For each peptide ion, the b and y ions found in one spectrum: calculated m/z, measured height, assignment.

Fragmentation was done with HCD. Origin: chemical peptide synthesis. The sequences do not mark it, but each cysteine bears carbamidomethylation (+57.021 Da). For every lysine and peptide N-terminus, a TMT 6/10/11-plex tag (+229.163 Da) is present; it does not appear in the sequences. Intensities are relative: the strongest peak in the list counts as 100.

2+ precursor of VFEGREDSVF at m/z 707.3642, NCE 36
166.086=13.0 y1+,265.155=4.0 y2+
329.239=26.0 b1+,409.740=12.0 b5++
474.261=6.0 b6++,476.307=15.0 b2+
531.775=100.0 b7++,575.291=26.0 b8++
605.350=28.0 b3+,624.825=14.0 b9++
662.371=10.0 b4+,809.379=32.0 y7+
938.421=14.0 y8+,1085.490=44.0 y9+
1149.574=3.0 b8+

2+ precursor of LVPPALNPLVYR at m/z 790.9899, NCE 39
175.119=8.0 y1+,338.182=3.0 y2+
343.254=100.0 b1+,437.251=2.0 y3+
442.323=61.0 b2+,521.806=3.0 y9++
539.375=1.0 b3+,570.332=12.0 y10++
647.388=9.0 y5+,707.465=6.0 b5+
761.430=3.0 y6+,820.549=3.0 b6+
874.515=2.0 y7+,934.592=6.0 b7+
945.552=3.0 y8+,1042.604=10.0 y9+
1139.657=66.0 y10+,1238.726=11.0 y11+

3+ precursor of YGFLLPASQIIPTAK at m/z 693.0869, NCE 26
323.210=28.0 y4++,376.276=8.0 y1+
379.752=6.0 y5++,447.313=8.0 y2+
548.361=4.0 y3+,627.885=2.0 y10++
645.413=100.0 y4+,710.407=4.0 b4+
758.497=16.0 y5+,823.492=54.0 b5+
871.581=4.0 y6+,991.581=4.0 b7+
1078.613=3.0 b8+,1206.672=12.0 b9+
1319.756=6.0 b10+,1432.840=8.0 b11+

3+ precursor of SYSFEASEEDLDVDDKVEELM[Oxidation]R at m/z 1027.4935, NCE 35
175.119=59.4 y1+,317.202=43.8 b1+
435.238=6.2 y3+,480.266=40.6 b2+
564.281=3.1 y4+,567.298=50.0 b3+
575.329=21.9 y7++,632.842=15.6 y8++
690.356=3.1 y9++,714.366=43.8 b4+
739.890=18.8 y10++,843.409=100.0 b5+
853.945=6.2 y12++,914.446=65.6 b6+
1001.478=37.5 b7+,1119.536=9.4 y17++
1130.520=31.2 b8+,1145.044=18.8 b16++
1194.578=6.2 b17++,1259.100=12.5 b18++
1259.563=31.2 b9+,1264.677=6.2 y8+
1323.621=18.8 b19++,1374.590=71.9 b10+
1380.163=9.4 b20++,1487.674=12.5 b11+
1602.701=37.5 b12+,1816.796=9.4 b14+
1931.823=18.8 b15+

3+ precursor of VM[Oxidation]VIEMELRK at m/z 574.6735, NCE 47
266.692=5.0 y2++,323.234=85.0 y3++
329.239=83.0 b1+,376.276=100.0 y1+
387.755=7.0 y4++,453.276=27.0 y5++
476.274=14.0 b2+,517.797=3.0 y6++
532.377=5.0 y2+,574.339=12.0 y7++
575.342=23.0 b3+,623.873=8.0 y8++
645.461=9.0 y3+,688.427=4.0 b4+
774.503=4.0 y4+,817.469=4.0 b5+
905.544=4.0 y5+,948.510=2.0 b6+
1034.587=7.0 y6+,1147.671=7.0 y7+

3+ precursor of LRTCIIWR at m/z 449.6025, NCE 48
175.119=100.0 y1+,250.181=10.0 b2++
300.705=6.0 b3++,343.254=28.0 b1+
361.198=35.0 y2+,380.720=27.0 b4++
437.263=4.0 b5++,474.282=27.0 y3+
493.805=1.0 b6++,499.355=1.0 b2+
587.366=8.0 y4+,600.403=6.0 b3+
747.397=6.0 y5+,760.434=3.0 b4+
848.445=6.0 y6+,873.518=1.0 b5+

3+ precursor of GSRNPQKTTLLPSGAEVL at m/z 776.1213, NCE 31
132.102=12.0 y1+,231.170=32.0 y2+
322.688=8.0 b4++,664.396=4.0 b8++
672.356=12.0 y7+,714.920=20.0 b9++
771.462=64.0 b10++,828.004=100.0 b11++
920.046=8.0 b13++,948.557=16.0 b14++
984.076=32.0 b15++,1048.597=88.0 b16++

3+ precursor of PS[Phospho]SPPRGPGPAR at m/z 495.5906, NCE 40
175.119=100.0 y1+,246.156=2.0 y2+
249.145=8.0 y5++,277.656=3.0 y6++
343.209=5.0 y3+,400.230=12.0 y4+
404.233=4.0 y8++,452.759=44.0 y9++
496.275=75.0 y10++,497.283=26.0 y5+
554.305=51.0 y6+,571.781=10.0 b9++
904.511=3.0 y9+

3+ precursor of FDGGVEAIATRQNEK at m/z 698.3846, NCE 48
376.276=90.0 y1+,377.239=34.0 b1+
452.264=4.0 y5++,492.266=79.0 b2+
505.318=19.0 y2+,549.287=20.0 b3+
606.308=100.0 b4+,619.361=21.0 y3+
630.367=6.0 y9++,705.377=61.0 b5+
747.420=12.0 y4+,801.444=4.0 y13++
834.419=81.0 b6+,905.457=42.0 b7+
1018.541=5.0 b8+,1075.606=4.0 y7+
1089.578=5.0 b9+

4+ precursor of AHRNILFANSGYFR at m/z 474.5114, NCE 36
175.119=35.0 y1+,236.808=1.0 b4+++
243.129=4.0 y3++,274.503=6.0 b5+++
297.687=4.0 b3++,301.207=4.0 b1+
312.198=2.0 b6+++,322.187=50.0 y2+
354.709=28.0 b4++,411.251=52.0 b5++
438.266=2.0 b2+,467.793=100.0 b6++
485.251=35.0 y3+,541.327=87.0 b7++
542.272=36.0 y4+,576.846=38.0 b8++
594.367=1.0 b3+,629.304=27.0 y5+
633.867=29.0 b9++,677.383=2.0 b10++
743.347=10.0 y6+,814.384=2.0 y7+
821.494=4.0 b5+,934.578=6.0 b6+
1081.647=2.0 b7+,1152.684=1.0 b8+

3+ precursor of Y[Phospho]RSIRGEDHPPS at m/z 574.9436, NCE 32
203.103=19.0 y2+,300.155=75.0 y3+
437.214=2.0 y4+,493.263=2.0 b5++
586.295=3.0 b7++,643.808=45.0 b8++
712.338=100.0 b9++,760.864=1.0 b10++